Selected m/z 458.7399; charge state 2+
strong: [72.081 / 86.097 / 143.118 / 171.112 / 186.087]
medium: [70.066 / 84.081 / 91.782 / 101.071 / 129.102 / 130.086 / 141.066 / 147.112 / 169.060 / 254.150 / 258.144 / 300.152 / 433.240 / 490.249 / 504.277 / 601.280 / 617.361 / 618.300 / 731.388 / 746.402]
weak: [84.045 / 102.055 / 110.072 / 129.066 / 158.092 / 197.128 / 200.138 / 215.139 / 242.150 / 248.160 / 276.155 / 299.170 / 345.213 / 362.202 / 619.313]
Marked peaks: 186.09 [b2], 72.08 [imm V], 86.10 [imm L/I], 147.11 [y1], 490.25 [y4], 169.06 [b2-NH3], 129.10 [y1-H2O], 731.39 [y6], 84.08 [imm K-NH3], 101.07 [imm Q], 130.09 [y1-NH3], 601.28 [y5-NH3], 258.14 [y2-H2O], 299.17 [b3], 276.16 [y2], 102.06 [imm E], 158.09 [a2], 242.15 [internal IQ], 84.05 [imm E-H2O]
Peptide candidates: {"ANIQDVEK": "99%"}
Modifications: none
Monoisotopic mass: 915.4662 Da
Mass error: -1.0 ppm
Explained intensity: 48%
Backbone bonds with an ion: 5 of 7
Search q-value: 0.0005
Organism: Mus musculus
Neutral mass: 915.465 Da
Likely also present: AVELAANTK (2+), giving 171.11 [b2], 248.16 [y2], 300.15 [b3], 362.20 [y3], 433.24 [y4], 504.28 [y5], 617.36 [y6], 746.40 [y7]

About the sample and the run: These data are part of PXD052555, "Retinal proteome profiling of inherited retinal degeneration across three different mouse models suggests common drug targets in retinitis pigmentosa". Taxon: Mus musculus. Sample details: material: retina; genotype: Pde6b rd10 homozygous; health: retinitis pigmentosa model; time: postnatal day 38; setting: dark rearing to postnatal day 28, then cyclic light rearing for 9 days; sex: male. Proteolytic enzyme: trypsin. Spectra were recorded on Q Exactive using HCD fragmentation.